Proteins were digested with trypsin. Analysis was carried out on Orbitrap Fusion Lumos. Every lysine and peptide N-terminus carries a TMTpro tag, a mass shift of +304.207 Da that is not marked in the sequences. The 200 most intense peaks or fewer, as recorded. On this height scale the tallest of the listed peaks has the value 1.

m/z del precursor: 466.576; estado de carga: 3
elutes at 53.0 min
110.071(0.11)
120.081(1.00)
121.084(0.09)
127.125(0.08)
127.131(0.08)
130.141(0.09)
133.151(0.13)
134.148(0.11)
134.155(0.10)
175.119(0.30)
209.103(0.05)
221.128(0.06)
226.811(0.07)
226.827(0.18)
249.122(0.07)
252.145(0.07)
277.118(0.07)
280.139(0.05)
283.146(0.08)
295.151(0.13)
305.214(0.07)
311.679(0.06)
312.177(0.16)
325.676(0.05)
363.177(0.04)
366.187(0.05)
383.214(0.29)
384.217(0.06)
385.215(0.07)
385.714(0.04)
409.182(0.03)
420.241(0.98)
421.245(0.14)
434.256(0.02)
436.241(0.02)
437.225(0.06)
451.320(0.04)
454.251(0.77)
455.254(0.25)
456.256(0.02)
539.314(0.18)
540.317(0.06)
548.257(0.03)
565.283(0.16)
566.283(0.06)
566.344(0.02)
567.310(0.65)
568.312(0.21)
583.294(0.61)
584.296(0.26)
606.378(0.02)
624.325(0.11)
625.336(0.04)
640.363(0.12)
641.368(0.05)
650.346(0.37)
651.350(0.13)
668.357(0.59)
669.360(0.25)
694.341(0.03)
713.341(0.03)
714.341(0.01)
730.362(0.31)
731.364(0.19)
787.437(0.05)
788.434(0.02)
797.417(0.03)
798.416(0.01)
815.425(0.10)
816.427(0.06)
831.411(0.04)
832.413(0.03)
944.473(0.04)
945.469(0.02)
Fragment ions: 175.119 = y1, 312.177 = y2, 383.214 = y3, 454.251 = y4, 583.294 = y5, 730.362 = y6, 831.411 = y7, 420.241 = b1, 567.310 = b2, 668.357 = b3, 815.425 = b4, 944.473 = b5, 295.151 = y2-NH3, 366.187 = y3-NH3, 436.241 = y4-H2O, 437.225 = y4-NH3, 565.283 = y5-H2O, 283.146 = y5-H2O^2, 713.341 = y6-NH3, 650.346 = b3-H2O, 797.417 = b4-H2O, 539.314 = a2, 640.363 = a3, 209.103 = internal-AH, 221.128 = internal-FT-CO, 249.122 = internal-FT, 277.118 = internal-FE, 280.139 = internal-AAH, 409.182 = internal-EAAH, 110.071 = imm. H, 120.081 = imm. F, 305.214 = whole tag, 127.125 = reporter ion, 127.131 = reporter ion, 130.141 = reporter ion, 133.151 = reporter ion, 134.148 = reporter ion, 134.155 = reporter ion, 121.084 = imm. F 13C, 384.217 = y3 13C, 421.245 = b1 13C, 455.254 = y4 13C, 456.256 = y4 13C2, 540.317 = a2 13C, 566.283 = y5-H2O 13C, 568.312 = b2 13C, 584.296 = y5 13C, 641.368 = a3 13C, 651.350 = b3-H2O 13C, 669.360 = b3 13C, 714.341 = y6-NH3 13C, 731.364 = y6 13C, 798.416 = b4-H2O 13C, 816.427 = b4 13C, 832.413 = y7 13C, 945.469 = b5 13C
Peptide call: DFTFEAAHR (99%)
PTMs: only the fixed ones
Share of listed intensity explained: 91%
Bond coverage: 8 of 8
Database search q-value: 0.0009
Observed mass: 1396.706 Da
Stretches of unproven order: none